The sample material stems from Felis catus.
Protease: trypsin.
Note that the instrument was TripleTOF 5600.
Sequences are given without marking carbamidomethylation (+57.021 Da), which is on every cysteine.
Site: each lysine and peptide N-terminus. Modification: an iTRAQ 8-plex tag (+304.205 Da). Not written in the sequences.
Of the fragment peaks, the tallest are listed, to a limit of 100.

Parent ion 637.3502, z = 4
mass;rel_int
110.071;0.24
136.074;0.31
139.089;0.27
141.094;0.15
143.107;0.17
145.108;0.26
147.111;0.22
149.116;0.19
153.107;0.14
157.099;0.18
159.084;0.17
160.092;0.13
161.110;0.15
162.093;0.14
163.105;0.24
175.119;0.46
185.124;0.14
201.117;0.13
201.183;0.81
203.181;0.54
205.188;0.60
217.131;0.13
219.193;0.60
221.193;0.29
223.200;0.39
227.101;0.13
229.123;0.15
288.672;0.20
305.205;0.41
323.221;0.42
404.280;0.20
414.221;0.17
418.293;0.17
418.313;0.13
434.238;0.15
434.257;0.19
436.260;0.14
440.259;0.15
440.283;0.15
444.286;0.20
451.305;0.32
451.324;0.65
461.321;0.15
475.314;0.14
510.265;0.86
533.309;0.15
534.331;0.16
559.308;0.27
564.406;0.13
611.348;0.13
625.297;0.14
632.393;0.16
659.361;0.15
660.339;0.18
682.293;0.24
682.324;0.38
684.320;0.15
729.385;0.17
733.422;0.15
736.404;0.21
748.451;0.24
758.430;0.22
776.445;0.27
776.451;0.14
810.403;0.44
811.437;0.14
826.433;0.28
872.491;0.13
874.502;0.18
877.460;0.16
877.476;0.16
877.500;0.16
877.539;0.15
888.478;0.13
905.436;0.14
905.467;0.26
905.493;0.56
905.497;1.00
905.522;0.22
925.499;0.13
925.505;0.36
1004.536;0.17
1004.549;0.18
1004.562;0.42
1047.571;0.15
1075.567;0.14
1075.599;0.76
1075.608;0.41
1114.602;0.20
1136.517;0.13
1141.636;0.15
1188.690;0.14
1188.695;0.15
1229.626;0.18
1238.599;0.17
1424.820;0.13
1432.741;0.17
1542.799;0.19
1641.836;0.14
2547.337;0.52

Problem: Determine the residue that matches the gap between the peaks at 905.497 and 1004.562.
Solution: Observed 99.065, residue mass 99.068, matched to valine (V).

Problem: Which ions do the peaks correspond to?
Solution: {"905.497": "b5", "510.265": "y4", "175.119": "y1", "1004.562": "b6", "1075.608": "b7", "682.324": "y6", "559.308": "b2-17", "288.672": "b2^2", "1114.602": "y7", "1542.799": "y11", "1229.626": "y8", "1432.741": "b10", "877.500": "a5", "877.460": "y13-17^2", "659.361": "b9^2", "461.321": "b1", "625.297": "y5", "1188.690": "b8", "776.451": "b4", "888.478": "b5-17"}

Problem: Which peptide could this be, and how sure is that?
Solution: RDTVEVALEDKGDSTFR
Probability correct: 90%
Other contenders: none in contention

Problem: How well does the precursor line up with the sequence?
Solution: Against the calculated m/z of 637.3472, the error is +4.7 ppm.

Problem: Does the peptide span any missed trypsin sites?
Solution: 2 missed, following R1 and K11.

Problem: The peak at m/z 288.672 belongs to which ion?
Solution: That peak, m/z 288.672, is b2^2: the first 2 residues (RD), charge 2+.

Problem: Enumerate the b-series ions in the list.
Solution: b1, b2, b4, b5, b6, b7, b8, b9 and b10.